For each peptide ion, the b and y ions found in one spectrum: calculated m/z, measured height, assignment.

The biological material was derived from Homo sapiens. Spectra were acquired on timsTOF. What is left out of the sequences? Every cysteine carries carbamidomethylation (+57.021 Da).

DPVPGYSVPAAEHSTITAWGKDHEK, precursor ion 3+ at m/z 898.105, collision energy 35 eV
312.1554[21%] b3
713.3577[34%] y6
815.3934[39%] b8
897.4388[61%] b18++
899.4370[100%] y7
939.4607[22%] y17++
988.9949[61%] y18++
990.4785[46%] b19++
1032.5109[48%] y19++
1191.0797[54%] y22++
1240.6139[63%] y23++
1285.6536[35%] y11

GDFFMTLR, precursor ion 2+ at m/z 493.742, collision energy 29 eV
288.2030[29%] y2
320.1241[21%] b3
389.2507[25%] y3
467.1925[14%] b4
520.2912[96%] y4
667.3596[100%] y5
812.3647[8%] b7
814.4280[52%] y6

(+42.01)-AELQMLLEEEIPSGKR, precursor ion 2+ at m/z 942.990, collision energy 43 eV
243.0975[10%] b2
356.1816[19%] b3
484.2402[46%] b4
544.3202[77%] y5
615.2807[100%] b5
657.4042[19%] y6
728.3647[23%] b6
786.4468[15%] y7
841.4488[11%] b7
915.4894[15%] y8
970.4914[26%] b8
1044.5320[42%] y9
1157.6161[11%] y10
1228.5765[14%] b10
1270.7002[25%] y11
1341.6606[15%] b11
1401.7406[10%] y12
1529.7992[18%] y13
1642.8833[18%] y14

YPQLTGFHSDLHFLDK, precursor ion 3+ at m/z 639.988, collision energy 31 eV
261.1234[25%] b2
262.1397[36%] y2
375.2238[40%] y3
386.7213[41%] y6++
389.1819[60%] b3
444.2347[8%] y7++
472.7349[44%] b8++
487.7507[35%] y8++
502.2660[36%] b4
516.2509[34%] b9++
522.2922[46%] y4
556.2802[69%] y9++
573.7643[42%] b10++
603.3137[30%] b5
629.8144[27%] y10++
630.3064[21%] b11++
658.3251[99%] y11++
659.3511[60%] y5
698.8359[65%] b12++
708.8489[67%] y12++
765.3910[93%] y13++
772.3701[43%] b13++
772.4352[16%] y6
807.4036[26%] b7
828.9121[55%] b14++
829.4203[37%] y14++
877.9467[32%] y15++
886.4255[36%] b15++
887.4622[38%] y7
944.4625[15%] b8
974.4942[100%] y8
1031.4945[19%] b9
1111.5531[49%] y9
1146.5215[19%] b10
1258.6215[11%] y10
1259.6055[13%] b11
1315.6429[18%] y11

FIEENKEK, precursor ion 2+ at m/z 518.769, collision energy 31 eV
261.1598[18%] b2
276.1554[12%] y2
390.2024[7%] b3
404.2504[34%] y3
518.2933[45%] y4
519.2449[19%] b4
633.2878[18%] b5
647.3359[36%] y5
761.3828[6%] b6
776.3785[100%] y6
889.4625[27%] y7
890.4254[23%] b7

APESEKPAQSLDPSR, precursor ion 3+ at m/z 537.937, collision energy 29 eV
359.2037[32%] y3
469.7325[51%] b9++
474.2307[34%] y4
549.7988[38%] y10++
587.3148[33%] y5
627.3041[35%] b12++
642.3093[29%] b6
657.8361[54%] y12++
674.3468[35%] y6
719.3464[29%] b14++
722.3574[100%] y13++
970.4952[17%] y9

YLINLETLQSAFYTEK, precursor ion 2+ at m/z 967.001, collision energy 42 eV
276.1554[27%] y2
277.1547[30%] b2
377.2031[36%] y3
390.2387[30%] b3
504.2816[100%] b4
540.2664[30%] y4
617.3657[29%] b5
687.3348[16%] y5
746.4083[18%] b6
758.3719[29%] y6
845.4039[34%] y7
847.4560[21%] b7
973.4625[34%] y8
1086.5466[21%] y9
1088.5986[16%] b9
1175.6306[21%] b10
1187.5942[30%] y10
1246.6677[14%] b11
1316.6368[23%] y11
1393.7362[13%] b12
1429.7209[18%] y12
1543.7639[22%] y13
1556.7996[17%] b13
1656.8479[17%] y14

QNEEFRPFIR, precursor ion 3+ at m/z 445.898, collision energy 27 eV
288.2030[26%] y2
344.7163[75%] y5++
418.2505[100%] y6++
435.2714[9%] y3
482.7718[60%] y7++
532.3242[65%] y4
547.2931[51%] y8++
581.2880[32%] b9++
604.3146[34%] y9++